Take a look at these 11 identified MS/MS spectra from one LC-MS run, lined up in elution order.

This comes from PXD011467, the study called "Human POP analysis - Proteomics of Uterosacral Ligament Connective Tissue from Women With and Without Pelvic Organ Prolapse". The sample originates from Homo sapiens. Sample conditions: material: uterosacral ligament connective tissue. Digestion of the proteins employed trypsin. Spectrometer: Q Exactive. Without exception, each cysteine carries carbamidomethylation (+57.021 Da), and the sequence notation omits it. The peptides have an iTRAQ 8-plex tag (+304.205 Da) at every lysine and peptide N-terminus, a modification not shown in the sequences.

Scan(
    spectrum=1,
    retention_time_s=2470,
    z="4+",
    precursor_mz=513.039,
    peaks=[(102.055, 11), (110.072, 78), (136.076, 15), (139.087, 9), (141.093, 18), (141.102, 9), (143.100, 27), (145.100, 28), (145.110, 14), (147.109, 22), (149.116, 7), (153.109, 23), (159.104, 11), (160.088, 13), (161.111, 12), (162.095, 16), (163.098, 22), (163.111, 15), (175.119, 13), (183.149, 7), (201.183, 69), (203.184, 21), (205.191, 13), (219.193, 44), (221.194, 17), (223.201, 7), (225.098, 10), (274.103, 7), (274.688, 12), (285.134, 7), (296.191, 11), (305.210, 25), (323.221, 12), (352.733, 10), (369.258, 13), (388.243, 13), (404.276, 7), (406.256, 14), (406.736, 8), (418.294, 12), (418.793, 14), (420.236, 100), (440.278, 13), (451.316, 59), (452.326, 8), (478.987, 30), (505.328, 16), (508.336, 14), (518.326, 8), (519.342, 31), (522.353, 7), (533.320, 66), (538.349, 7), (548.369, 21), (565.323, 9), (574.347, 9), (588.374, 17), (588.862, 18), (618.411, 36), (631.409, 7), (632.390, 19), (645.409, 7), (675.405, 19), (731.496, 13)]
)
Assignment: DLVASEGLFHSHK as its M+1 isotope (very strong)
Fragment ions:
* 102.055 = Imm-E
* 110.072 = Imm-H
* 274.103 = int. SEG
* 305.210 = tag ion
* 406.736 = y4++
* 420.236 = b1+
* 451.316 = y1+
* 505.328 = a2+
* 533.320 = b2+
* 565.323 = y7++
* 588.374 = y2+
* 632.390 = b3+
* 675.405 = y3+

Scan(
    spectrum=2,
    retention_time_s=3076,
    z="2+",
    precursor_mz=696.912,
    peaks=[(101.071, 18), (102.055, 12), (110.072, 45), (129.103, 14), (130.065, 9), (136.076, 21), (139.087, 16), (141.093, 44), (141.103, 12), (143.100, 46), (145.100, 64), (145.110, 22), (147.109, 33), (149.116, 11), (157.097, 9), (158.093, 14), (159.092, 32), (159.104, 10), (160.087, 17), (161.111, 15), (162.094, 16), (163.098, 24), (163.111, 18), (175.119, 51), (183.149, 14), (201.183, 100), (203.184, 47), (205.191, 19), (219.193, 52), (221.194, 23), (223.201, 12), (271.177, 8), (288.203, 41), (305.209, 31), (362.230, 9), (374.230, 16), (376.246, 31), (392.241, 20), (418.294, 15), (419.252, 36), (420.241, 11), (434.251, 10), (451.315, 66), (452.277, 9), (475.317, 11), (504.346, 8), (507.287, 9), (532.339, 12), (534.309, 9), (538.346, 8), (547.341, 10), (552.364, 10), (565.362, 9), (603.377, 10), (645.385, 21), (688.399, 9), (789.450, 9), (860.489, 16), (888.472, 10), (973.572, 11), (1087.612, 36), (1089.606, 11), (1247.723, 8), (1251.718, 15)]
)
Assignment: NLATSLAELR as its M+1 isotope (very strong)
Fragment ions:
* 102.055 = Imm-E
* 158.093 = y1-NH3+
* 175.119 = y1+
* 271.177 = y2-NH3+
* 288.203 = y2+
* 419.252 = b1+
* 504.346 = a2+
* 532.339 = b2+
* 603.377 = b3+
* 688.399 = y6+
* 789.450 = y7+
* 860.489 = y8+
* 973.572 = y9+

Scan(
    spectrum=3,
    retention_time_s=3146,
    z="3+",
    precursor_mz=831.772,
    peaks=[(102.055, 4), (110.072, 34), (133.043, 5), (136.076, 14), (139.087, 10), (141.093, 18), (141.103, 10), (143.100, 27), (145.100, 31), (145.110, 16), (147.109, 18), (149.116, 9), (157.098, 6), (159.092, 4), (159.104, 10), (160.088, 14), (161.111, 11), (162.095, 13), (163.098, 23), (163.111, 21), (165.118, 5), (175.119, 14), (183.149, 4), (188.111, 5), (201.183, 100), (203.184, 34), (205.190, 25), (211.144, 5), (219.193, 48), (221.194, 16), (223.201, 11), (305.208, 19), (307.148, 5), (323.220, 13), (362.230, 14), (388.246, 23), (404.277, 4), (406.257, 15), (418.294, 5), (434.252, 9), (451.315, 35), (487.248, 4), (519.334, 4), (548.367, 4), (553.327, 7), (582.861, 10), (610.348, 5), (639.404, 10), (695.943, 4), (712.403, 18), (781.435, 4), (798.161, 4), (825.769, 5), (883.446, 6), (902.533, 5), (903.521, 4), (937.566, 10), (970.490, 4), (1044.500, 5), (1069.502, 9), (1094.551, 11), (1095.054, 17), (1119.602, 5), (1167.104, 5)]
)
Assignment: TFGSGEADCGLRPLFEK as its M+1 isotope (strong)
Fragment ions:
* 102.055 = Imm-E
* 133.043 = Imm-C(cam)
* 406.257 = b1+
* 451.315 = y1+
* 553.327 = b2+
* 610.348 = b3+
* 712.403 = y9++
* 825.769 = prec-NH3+++
* 883.446 = b6+
* 937.566 = y5+
* 970.490 = y15++
* 1069.502 = b8+

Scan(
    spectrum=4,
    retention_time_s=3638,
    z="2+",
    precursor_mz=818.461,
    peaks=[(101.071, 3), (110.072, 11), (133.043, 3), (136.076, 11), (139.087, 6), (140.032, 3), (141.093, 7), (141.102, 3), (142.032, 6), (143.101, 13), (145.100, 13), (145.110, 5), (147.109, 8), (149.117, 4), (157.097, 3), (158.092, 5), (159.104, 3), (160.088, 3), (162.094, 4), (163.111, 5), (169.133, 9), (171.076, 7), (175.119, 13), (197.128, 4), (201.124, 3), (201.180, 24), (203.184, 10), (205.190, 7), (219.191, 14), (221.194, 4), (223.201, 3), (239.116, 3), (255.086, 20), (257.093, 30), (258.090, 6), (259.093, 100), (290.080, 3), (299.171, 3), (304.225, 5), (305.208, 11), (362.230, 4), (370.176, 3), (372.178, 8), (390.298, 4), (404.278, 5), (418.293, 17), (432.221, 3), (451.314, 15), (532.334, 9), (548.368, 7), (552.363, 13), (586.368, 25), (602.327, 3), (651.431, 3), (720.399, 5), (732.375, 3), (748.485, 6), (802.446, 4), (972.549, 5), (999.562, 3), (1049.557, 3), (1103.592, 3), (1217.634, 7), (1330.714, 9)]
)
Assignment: LNMGITDLQGLR as its M+1 isotope (very strong)
Fragment ions:
* 101.071 = Imm-Q
* 158.092 = y1-NH3+
* 175.119 = y1+
* 390.298 = a1+
* 418.293 = b1+
* 532.334 = b2+
* 586.368 = y5+
* 720.399 = b4+
* 802.446 = y7+
* 972.549 = y9+
* 1049.557 = b7+
* 1103.592 = y10+
* 1217.634 = y11+
* 1330.714 = b10-NH3+

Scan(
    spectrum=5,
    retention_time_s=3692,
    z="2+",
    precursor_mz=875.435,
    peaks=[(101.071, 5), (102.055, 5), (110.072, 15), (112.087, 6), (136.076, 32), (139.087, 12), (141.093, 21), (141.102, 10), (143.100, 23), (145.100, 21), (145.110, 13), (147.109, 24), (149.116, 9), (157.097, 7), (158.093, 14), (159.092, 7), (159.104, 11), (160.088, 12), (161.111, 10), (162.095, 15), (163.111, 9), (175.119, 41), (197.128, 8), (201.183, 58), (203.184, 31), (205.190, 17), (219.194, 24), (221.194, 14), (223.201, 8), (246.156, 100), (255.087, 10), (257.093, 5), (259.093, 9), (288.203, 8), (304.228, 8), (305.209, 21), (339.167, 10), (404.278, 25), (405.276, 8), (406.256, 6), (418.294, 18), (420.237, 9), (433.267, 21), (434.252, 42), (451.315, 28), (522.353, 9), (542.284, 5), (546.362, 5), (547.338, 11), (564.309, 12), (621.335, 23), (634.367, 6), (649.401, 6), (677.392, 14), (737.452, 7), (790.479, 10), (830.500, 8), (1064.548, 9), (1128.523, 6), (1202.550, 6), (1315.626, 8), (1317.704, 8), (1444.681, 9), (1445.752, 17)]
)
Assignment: ELSSYEDFLDAR as its M+1 isotope (very strong)
Fragment ions:
* 102.055 = Imm-E
* 112.087 = Imm-R-NH3
* 136.076 = Imm-Y
* 158.093 = y1-NH3+
* 175.119 = y1+
* 246.156 = y2+
* 406.256 = a1+
* 434.252 = b1+
* 547.338 = b2+
* 621.335 = y5+
* 634.367 = b3+
* 1128.523 = b7+
* 1202.550 = y10+
* 1315.626 = y11+

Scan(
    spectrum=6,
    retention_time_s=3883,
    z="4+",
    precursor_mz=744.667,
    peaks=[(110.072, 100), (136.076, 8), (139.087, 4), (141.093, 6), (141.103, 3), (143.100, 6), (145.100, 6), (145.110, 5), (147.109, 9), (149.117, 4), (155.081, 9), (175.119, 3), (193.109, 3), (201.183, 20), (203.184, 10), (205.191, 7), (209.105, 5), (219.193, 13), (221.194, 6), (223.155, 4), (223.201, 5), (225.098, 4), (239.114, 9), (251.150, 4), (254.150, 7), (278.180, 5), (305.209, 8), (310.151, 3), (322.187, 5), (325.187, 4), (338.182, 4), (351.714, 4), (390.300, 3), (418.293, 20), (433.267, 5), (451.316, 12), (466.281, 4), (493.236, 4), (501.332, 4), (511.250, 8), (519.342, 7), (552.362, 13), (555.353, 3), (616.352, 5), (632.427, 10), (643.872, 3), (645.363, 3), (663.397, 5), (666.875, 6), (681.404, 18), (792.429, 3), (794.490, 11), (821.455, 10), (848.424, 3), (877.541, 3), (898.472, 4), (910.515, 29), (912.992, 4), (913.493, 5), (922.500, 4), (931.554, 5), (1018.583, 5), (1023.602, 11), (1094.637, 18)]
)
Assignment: LTLYDIAHTPGVAADLSHIETK as its M+2 isotope (very strong)
Fragment ions:
* 110.072 = Imm-H
* 136.076 = Imm-Y
* 155.081 = int. PG
* 209.105 = int. AH
* 223.155 = int. HI-CO
* 225.098 = int. SH
* 239.114 = int. HT
* 251.150 = int. HI
* 254.150 = int. PGV
* 305.209 = tag ion
* 310.151 = int. AHT
* 322.187 = int. IAH
* 325.187 = int. PGVA
* 338.182 = int. LSH
* 390.300 = a1+
* 418.293 = b1+
* 451.316 = y1+
* 466.281 = y5++
* 501.332 = b2-H2O+
* 511.250 = int. PGVAAD
* 519.342 = b2+
* 552.362 = y2+
* 616.352 = b8++
* 632.427 = b3+
* 663.397 = y3-H2O+
* 666.875 = b9++
* 681.404 = y3+
* 794.490 = y4+
* 821.455 = y13++
* 910.515 = b5+
* 912.992 = b15-H2O++
* 913.493 = b15-H2O++ isotope
* 931.554 = y5+
* 1018.583 = y6+
* 1023.602 = b6+
* 1094.637 = b7+

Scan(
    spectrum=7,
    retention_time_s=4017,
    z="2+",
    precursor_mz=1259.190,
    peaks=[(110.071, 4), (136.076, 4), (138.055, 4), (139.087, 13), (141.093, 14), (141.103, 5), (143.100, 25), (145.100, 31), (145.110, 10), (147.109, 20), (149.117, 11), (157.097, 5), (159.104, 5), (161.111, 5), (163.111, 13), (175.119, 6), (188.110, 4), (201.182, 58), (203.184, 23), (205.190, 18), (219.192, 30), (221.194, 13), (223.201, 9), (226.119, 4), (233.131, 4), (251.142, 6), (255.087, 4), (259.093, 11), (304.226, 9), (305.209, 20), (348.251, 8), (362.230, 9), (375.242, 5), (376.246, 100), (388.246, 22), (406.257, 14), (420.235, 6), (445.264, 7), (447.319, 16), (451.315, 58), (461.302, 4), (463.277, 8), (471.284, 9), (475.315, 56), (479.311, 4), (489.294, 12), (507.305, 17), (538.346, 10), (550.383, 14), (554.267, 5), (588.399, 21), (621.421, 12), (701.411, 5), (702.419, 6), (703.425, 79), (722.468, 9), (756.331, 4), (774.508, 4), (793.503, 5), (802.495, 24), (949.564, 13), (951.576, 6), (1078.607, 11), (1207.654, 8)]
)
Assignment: AVLDVFEEGTEASAATAVK as its M+1 isotope (very strong)
Fragment ions:
* 259.093 = int. EE
* 305.209 = tag ion
* 348.251 = a1+
* 376.246 = b1+
* 447.319 = a2+
* 451.315 = y1+
* 475.315 = b2+
* 550.383 = y2+
* 588.399 = b3+
* 621.421 = y3+
* 703.425 = b4+
* 722.468 = y4+
* 793.503 = y5+
* 802.495 = b5+
* 949.564 = b6+
* 951.576 = y7+
* 1078.607 = b7+
* 1207.654 = b8+

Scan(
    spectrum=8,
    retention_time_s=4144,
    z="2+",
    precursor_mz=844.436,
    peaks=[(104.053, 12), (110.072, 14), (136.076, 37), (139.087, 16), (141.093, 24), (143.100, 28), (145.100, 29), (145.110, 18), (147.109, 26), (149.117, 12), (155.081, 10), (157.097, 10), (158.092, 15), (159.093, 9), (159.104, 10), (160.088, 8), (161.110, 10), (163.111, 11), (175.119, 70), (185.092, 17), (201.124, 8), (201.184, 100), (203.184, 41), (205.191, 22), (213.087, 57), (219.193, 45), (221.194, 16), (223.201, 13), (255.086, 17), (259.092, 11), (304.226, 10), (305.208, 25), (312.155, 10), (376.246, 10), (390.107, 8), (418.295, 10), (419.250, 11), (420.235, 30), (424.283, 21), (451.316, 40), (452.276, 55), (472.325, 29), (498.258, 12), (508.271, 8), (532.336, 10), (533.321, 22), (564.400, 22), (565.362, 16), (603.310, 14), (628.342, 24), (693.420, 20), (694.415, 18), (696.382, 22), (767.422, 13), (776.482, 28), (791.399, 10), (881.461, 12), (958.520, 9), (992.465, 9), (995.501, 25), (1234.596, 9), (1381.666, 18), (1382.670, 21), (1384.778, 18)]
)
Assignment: FLEMCNDLLAR as its M+2 isotope (very strong)
Fragment ions:
* 104.053 = Imm-M
* 158.092 = y1-NH3+
* 175.119 = y1+
* 424.283 = a1+
* 452.276 = b1+
* 472.325 = y4+
* 565.362 = b2+
* 694.415 = b3+
* 992.465 = y8+
* 1234.596 = y10+

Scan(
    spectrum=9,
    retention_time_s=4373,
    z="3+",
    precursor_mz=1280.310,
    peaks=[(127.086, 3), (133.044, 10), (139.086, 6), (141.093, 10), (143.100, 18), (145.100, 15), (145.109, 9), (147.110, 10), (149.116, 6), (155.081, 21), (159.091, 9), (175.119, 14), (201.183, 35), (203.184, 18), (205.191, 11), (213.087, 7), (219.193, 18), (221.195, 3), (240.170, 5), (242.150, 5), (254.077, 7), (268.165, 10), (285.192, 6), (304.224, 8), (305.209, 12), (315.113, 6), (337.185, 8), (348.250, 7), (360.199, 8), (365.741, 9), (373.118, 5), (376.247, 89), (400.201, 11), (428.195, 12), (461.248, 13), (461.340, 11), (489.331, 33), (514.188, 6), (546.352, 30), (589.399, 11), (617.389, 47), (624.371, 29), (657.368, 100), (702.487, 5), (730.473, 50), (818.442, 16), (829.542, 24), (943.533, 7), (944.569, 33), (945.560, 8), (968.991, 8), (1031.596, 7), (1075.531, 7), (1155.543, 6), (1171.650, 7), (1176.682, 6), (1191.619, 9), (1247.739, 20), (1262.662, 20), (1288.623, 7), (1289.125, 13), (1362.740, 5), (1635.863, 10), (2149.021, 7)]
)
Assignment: ALGALVDSCAPGLCPDWDSWDASKPVTNAR as its M+1 isotope (very strong)
Fragment ions:
* 127.086 = int. PG-CO
* 133.044 = Imm-C(cam)
* 155.081 = int. PG
* 159.091 = Imm-W
* 175.119 = y1+
* 213.087 = int. PD
* 242.150 = int. LGA
* 268.165 = int. PGL
* 305.209 = tag ion
* 348.250 = a1+
* 360.199 = y3+
* 373.118 = int. CPD
* 376.247 = b1+
* 428.195 = int. PGLC
* 461.248 = y4+
* 461.340 = a2+
* 489.331 = b2+
* 514.188 = int. PDWD
* 546.352 = b3+
* 589.399 = a4+
* 617.389 = b4+
* 624.371 = y9++
* 657.368 = y6+
* 730.473 = b5+
* 818.442 = y12++
* 829.542 = b6+
* 944.569 = b7+
* 968.991 = y14++
* 1031.596 = b8+
* 1176.682 = y8+
* 1191.619 = b9+
* 1247.739 = y9+
* 1262.662 = b10+
* 1288.623 = y20++
* 1289.125 = y20++ isotope
* 1362.740 = y10+
* 1635.863 = y12+
* 2149.021 = y16+

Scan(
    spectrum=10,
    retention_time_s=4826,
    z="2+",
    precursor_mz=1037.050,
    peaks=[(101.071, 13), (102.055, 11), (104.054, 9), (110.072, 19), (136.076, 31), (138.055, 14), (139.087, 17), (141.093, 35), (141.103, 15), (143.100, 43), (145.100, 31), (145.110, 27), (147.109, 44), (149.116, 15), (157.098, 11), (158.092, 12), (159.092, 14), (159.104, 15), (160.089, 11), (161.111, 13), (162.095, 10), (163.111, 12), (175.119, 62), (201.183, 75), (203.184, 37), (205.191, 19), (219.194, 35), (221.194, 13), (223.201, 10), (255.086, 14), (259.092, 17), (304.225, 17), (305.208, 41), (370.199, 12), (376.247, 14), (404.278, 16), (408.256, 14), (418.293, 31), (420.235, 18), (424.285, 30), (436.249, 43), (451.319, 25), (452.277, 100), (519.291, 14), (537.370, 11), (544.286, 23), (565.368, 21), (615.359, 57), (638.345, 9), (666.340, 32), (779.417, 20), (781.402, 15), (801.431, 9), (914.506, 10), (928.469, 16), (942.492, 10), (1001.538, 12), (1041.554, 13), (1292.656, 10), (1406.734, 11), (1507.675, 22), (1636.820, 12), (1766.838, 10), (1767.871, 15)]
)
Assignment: MTELYQSLADLNNVR as its M+2 isotope (strong); MTELYQ(deam)SLADLNNVR as its M+1 isotope (very weak)
The 1 Da shift has two readings: isotope or deamidation.
Fragment ions (best match):
* 101.071 = Imm-Q
* 102.055 = Imm-E
* 104.054 = Imm-M
* 136.076 = Imm-Y
* 158.092 = y1-NH3+
* 175.119 = y1+
* 408.256 = a1+
* 436.249 = b1+
* 519.291 = b2-H2O+
* 615.359 = y5+
* 638.345 = a3+
* 666.340 = b3+
* 779.417 = b4+
* 801.431 = y7+
* 914.506 = y8+
* 942.492 = b5+
* 1001.538 = y9+
* 1292.656 = y11+

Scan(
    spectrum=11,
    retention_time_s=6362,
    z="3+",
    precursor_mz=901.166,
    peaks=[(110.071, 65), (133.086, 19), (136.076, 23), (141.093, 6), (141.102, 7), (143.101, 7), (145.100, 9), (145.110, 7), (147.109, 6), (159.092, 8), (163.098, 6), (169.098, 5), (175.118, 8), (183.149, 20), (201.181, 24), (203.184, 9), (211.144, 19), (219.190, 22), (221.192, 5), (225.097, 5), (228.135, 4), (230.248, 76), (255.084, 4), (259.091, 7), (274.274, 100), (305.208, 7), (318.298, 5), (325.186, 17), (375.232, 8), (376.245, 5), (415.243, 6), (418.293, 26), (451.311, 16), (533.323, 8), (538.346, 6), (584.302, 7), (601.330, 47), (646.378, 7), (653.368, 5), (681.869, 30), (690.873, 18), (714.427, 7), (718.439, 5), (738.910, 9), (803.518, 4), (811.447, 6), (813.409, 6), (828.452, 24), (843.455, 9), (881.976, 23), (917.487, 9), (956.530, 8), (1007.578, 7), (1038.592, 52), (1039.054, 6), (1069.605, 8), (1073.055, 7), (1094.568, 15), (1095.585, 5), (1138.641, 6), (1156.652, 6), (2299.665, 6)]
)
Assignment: LDYFLLSHSLLPALCDSK as its M+1 isotope (very strong)
Fragment ions:
* 110.071 = Imm-H
* 136.076 = Imm-Y
* 305.208 = tag ion
* 418.293 = b1+
* 451.311 = y1+
* 533.323 = b2+
* 538.346 = y2+
* 653.368 = y3+
* 681.869 = b9-H2O++
* 690.873 = b9++
* 813.409 = y4+
* 843.455 = b4+
* 956.530 = b5+
* 1069.605 = b6+
* 1073.055 = b16-H2O++
* 1094.568 = y7+
* 1138.641 = b7-H2O+
* 1156.652 = b7+